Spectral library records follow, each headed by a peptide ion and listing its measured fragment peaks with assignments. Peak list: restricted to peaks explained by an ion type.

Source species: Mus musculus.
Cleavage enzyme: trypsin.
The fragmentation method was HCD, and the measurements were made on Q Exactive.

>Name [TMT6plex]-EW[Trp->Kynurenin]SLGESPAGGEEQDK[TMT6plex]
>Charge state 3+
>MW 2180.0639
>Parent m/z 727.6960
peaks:
(1022.497, 85) = b7
(1004.491, 39) = b7-H2O
(991.488, 128) = y7
(935.466, 181) = b6
(934.472, 40) = y6
(907.474, 71) = a6
(877.446, 40) = y5
(806.426, 165) = b5
(749.403, 171) = b4
(748.403, 167) = y4
(731.391, 109) = b4-H2O
(730.394, 101) = y4-H2O
(636.318, 243) = b3
(619.362, 321) = y3
(618.309, 130) = b3-H2O
(608.326, 37) = a3
(602.333, 194) = y3-NH3
(580.293, 67) = y9++
(549.287, 102) = b2
(491.303, 480) = y2
(412.182, 71) = internal PAGGE
(376.276, 1000) = y1
(359.212, 125) = b1
(301.179, 63) = y3-H2O++
(283.140, 37) = internal PAGG
(259.093, 35) = internal EE
(256.129, 32) = internal SPA
(244.092, 97) = internal QD
(241.082, 38) = internal EE-H2O
(230.170, 639) = intact tag
(226.119, 74) = internal PAG
(187.072, 156) = internal GE
(185.092, 85) = internal SP
(169.097, 204) = internal PA
(159.076, 67) = internal GE-CO
(157.097, 37) = internal SP-CO
(141.102, 227) = internal PA-CO
(115.051, 69) = internal GG
(102.055, 121) = imm E
Est. probability: 90%

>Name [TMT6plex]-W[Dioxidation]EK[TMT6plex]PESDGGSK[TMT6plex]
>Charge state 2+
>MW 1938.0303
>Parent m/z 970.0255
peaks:
(1362.694, 153) = b7
(1005.503, 166) = y8
(934.539, 231) = b3
(906.548, 64) = a3
(779.409, 82) = y6
(692.378, 67) = y5
(577.351, 711) = y4
(549.287, 66) = a2
(520.329, 43) = y3
(448.238, 161) = b1
(376.276, 219) = y1
(230.171, 1000) = intact tag
Est. probability: 90%